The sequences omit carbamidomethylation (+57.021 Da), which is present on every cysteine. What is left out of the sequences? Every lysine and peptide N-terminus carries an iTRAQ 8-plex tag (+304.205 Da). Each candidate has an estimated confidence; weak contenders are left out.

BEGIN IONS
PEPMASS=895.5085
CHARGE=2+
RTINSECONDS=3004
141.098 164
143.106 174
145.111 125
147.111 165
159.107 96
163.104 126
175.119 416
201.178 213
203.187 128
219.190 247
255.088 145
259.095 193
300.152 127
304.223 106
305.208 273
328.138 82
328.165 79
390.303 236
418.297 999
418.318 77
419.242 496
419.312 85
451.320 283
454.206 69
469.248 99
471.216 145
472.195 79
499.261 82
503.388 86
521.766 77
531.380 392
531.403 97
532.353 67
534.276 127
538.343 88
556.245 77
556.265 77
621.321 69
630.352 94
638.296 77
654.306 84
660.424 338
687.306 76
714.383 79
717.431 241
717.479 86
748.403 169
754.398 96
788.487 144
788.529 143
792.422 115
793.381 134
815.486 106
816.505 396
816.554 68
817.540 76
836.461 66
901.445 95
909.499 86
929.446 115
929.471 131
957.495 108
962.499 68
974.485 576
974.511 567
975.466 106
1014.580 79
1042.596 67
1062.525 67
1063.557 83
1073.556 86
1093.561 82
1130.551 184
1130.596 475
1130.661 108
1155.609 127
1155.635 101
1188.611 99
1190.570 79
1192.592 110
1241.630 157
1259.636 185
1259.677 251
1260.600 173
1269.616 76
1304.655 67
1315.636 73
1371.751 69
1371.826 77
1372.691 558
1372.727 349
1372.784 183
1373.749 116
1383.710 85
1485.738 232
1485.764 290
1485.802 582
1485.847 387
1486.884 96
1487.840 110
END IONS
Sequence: LIEGVPETLDMLR
Est. probability: 99%
Alternatives: n/a
Intensity explained: 37%
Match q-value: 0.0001
Assigned peaks: {"b1": 418.297, "y8": 974.485, "y3": 419.242, "y10": 1130.596, "y1": 175.119, "b5": 816.505, "b2": 531.380, "y12": 1372.727, "b3": 660.424, "b4": 717.431, "a1": 390.303, "y11": 1259.636, "y6": 748.403, "y11-H2O": 1241.630, "int(IEG)": 300.152, "y4": 534.276, "a2": 503.388, "y9": 1073.556, "int(PETLD)": 556.265, "int(PETLDM)": 687.306, "b10": 1371.751, "y11-H2O++": 621.321, "b7": 1042.596}

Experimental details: Species of origin: Arachis hypogaea. Sample conditions: run type: fraction series; material: shell; extract: high-pH reversed-phase peptide fraction; itraq channels: mixed treatment conditions. The protease used was trypsin. Instrument used: TripleTOF 5600.